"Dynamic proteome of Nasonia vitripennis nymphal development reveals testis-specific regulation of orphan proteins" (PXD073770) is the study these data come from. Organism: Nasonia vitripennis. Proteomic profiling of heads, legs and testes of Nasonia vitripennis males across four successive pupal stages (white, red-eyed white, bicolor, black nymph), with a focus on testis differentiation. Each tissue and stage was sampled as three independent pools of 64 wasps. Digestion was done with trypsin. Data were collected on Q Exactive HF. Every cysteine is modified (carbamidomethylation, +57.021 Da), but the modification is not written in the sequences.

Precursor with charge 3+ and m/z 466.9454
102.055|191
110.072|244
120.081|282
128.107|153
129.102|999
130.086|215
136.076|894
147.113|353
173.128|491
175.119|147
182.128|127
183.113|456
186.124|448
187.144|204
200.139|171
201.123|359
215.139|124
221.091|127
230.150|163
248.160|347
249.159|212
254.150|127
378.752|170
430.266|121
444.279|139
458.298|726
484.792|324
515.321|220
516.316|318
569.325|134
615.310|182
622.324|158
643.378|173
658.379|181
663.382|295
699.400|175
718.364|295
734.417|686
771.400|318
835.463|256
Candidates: {"LTKLENLEPLTK": 0.99}
Molecular formula: C63H111N15O20
Calculated monoisotopic mass: 1397.8130 Da
Precursor error: +1.0 ppm
Intensity explained: 32%
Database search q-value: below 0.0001
Stretches of unproven order: K3-N6, L7-E8, P9-L10
Peak identities: 102.055: immonium E, 129.102: y1-H2O, 130.086: y1-NH3, 147.113: y1, 187.144: a2, 215.139: b2, 230.150: y2-H2O, 248.160: y2, 458.298: y4, 569.325: y5-H2O, 643.378: y11++, 699.400: b6
Probably co-isolated: VTAFIVER, 2+, precursor 467.77. Ions: 175.119: y1, 201.123: b2, 516.316: y4, 663.382: y5, 734.417: y6, 835.463: y7